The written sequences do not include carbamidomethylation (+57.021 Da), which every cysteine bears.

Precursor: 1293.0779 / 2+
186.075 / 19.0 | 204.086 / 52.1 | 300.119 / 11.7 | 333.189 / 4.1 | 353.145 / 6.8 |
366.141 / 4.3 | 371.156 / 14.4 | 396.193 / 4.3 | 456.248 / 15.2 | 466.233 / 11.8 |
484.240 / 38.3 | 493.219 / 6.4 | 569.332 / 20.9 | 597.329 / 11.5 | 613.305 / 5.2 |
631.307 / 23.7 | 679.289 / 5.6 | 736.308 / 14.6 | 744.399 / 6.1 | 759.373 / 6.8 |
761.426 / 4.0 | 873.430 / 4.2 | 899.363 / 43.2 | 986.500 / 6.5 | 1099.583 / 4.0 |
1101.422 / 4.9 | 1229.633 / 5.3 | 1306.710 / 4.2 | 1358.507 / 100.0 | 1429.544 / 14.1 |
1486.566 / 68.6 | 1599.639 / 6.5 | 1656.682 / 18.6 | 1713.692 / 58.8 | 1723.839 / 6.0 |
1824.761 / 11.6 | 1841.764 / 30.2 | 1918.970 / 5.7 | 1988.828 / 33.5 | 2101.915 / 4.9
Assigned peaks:
m/z 333.19: y3
m/z 493.22: y4
m/z 679.29: y6
m/z 736.31: y7
m/z 899.36: y8
m/z 1101.42: y10
m/z 1358.51: y12
m/z 1429.54: y13
m/z 1486.57: y14
m/z 1599.64: y15
m/z 1656.68: y16
m/z 1713.69: y17
m/z 1841.76: y18
m/z 1988.83: y19
m/z 2101.92: y20
m/z 484.24: b5
m/z 597.33: b6
m/z 744.40: b7
m/z 986.50: b10
m/z 1099.58: b11
m/z 1824.76: y18-NH3
m/z 466.23: b5-H2O
m/z 456.25: a5
m/z 569.33: a6
m/z 300.12: int PDS
m/z 371.16: int PDSA
m/z 631.31: int PDSALF
Top candidate: IPDSALFQGGIGAPCSDYGGECSAR
Estimated probability: 0.99
Mods: only the fixed ones
Formula: C108H165N31O39S2
Precursor neutral mass: 2584.141 Da
Order not fixed by the main ion series: I1-A5, P14-C15, S16-D17, G20-E21, S23-R25

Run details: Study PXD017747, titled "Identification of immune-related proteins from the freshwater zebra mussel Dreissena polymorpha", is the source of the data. Taxon: Dreissena polymorpha. The protease used was trypsin. The spectra were recorded on Q Exactive HF.